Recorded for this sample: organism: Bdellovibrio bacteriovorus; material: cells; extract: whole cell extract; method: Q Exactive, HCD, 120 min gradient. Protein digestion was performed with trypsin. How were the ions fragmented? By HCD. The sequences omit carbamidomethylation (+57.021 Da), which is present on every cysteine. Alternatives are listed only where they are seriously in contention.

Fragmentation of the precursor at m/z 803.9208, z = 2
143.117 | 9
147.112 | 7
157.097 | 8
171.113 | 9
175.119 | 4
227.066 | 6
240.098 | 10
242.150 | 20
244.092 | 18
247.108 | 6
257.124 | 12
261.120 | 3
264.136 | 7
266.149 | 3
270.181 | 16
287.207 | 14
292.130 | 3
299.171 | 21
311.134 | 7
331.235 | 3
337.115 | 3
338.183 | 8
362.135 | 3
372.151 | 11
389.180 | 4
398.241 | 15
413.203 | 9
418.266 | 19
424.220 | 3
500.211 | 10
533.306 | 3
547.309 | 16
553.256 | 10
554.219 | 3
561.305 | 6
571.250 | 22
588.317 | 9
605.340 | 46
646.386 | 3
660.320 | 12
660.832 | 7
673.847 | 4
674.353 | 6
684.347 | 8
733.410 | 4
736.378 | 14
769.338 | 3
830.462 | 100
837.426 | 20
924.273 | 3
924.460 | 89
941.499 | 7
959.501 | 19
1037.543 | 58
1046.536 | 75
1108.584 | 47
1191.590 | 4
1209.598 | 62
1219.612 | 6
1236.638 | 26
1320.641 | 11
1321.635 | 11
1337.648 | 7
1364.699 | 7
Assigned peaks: internal GL-28 143.12; y(1) 147.11; b(2) 157.10; internal GL 171.11; internal LQ 242.15; internal QY-28 264.14; b(3) 270.18; internal QY 292.13; internal GLQ 299.17; y(3) 331.24; b(4) 398.24; internal EPSV 413.20; y(4) 418.27; a(5) 533.31; y(5) 547.31; b(5) 561.31; y(6) 646.39; y(12)-18^2 660.32; y(7) 733.41; y(8) 830.46; y(9)-18 941.50; y(9) 959.50; y(10) 1046.54; y(11)-18 1191.59; y(11) 1209.60; y(12)-17 1320.64; y(12)-17 13C 1321.64; y(12) 1337.65
Proposed peptide: VGLQYSEPSVESALK
Certainty: very strong
Mods: none | Elemental formula: C71H115N17O25 | Share of listed intensity explained: 49% | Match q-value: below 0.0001 | Taxon: Bdellovibrio bacteriovorus | Neutral mass: 1605.827 Da | Residues whose order the peaks leave open: V1-G2, A13-L14
Further peaks fit a co-eluting peptide: DQQQAISTMPGIYR, 2+, precursor 804.40. Ions: y(1) 175.12; b(2) 244.09; y(2) 338.18; b(3) 372.15; b(4) 500.21; b(5) 571.25; y(5) 605.34; y(6) 736.38; y(7) 837.43; y(8) 924.46; y(9) 1037.54; y(10) 1108.58; y(11) 1236.64; y(12) 1364.70